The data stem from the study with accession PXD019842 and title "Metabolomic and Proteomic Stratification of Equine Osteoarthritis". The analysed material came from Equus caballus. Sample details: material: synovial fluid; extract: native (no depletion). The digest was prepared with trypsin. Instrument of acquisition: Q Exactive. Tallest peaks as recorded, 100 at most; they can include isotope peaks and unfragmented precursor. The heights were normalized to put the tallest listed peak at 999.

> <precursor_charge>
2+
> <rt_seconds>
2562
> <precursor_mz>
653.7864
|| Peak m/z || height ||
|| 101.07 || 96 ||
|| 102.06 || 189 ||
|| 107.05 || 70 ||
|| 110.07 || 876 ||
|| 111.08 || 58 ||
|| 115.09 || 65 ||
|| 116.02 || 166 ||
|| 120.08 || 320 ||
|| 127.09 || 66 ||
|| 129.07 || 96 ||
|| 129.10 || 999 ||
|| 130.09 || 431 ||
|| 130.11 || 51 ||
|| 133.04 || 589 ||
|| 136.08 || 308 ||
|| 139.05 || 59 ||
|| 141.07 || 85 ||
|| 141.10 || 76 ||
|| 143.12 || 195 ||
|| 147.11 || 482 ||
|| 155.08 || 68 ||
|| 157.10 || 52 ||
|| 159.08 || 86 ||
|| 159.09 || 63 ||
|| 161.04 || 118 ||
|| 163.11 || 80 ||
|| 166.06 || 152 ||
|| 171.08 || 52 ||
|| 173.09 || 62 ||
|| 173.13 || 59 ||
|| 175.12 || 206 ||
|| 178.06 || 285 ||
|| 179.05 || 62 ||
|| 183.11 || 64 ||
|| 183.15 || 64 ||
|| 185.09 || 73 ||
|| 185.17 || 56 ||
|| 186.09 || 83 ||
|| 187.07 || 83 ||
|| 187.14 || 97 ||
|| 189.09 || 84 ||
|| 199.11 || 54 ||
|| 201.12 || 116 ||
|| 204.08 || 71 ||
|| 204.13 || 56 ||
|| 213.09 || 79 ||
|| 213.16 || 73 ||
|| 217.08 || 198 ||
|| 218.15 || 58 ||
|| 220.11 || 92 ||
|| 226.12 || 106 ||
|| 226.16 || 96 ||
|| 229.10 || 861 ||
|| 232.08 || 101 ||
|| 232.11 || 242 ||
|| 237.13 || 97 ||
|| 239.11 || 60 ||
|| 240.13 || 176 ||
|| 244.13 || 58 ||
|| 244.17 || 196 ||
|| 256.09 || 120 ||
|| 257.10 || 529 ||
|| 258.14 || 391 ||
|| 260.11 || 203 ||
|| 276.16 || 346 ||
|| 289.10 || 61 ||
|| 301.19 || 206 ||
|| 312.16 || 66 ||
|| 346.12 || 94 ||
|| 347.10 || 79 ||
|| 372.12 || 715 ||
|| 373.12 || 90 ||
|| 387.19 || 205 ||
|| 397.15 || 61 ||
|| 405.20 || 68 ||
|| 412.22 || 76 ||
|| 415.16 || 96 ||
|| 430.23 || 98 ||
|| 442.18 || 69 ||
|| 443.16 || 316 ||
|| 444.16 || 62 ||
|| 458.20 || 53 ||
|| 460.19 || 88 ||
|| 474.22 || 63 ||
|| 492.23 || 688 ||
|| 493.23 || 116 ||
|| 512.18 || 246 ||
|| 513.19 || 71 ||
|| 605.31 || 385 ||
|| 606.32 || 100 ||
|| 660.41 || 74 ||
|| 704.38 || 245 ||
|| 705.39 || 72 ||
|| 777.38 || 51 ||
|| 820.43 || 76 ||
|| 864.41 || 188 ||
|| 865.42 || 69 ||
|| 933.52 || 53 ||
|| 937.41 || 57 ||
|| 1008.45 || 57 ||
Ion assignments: 147.11 is y1 +K, 276.16 is y2 +E, 405.20 is y3 +E, 492.23 is y4 +S, 605.31 is y5 +I, 704.38 is y6 +V, 864.41 is y7 +C[+57.0215], 257.10 is b2 +C[+39.9949]L, 372.12 is b3 +D, 443.16 is b4 +A, 129.10 is y1-H2O, 130.09 is y1-NH3, 258.14 is y2-H2O, 387.19 is y3-H2O, 474.22 is y4-H2O, 116.02 is a1, 229.10 is a2, 415.16 is a4, 346.12 is SEE internal, 347.10 is DAC[+57.0215] internal, 460.19 is LDAC[+57.0215] internal, 102.06 is imm. E, 133.04 is imm. C(cam), 130.11 is y1-H2O 13C, 373.12 is b3 13C, 444.16 is b4 13C, 493.23 is y4 13C, 606.32 is y5 13C, 705.39 is y6 13C, 865.42 is y7 13C
Assignment: C[+39.9949]LDAC[+57.0215]VISEEK
Assignment confidence: likely, 75%
Neutral mass: 1305.558 Da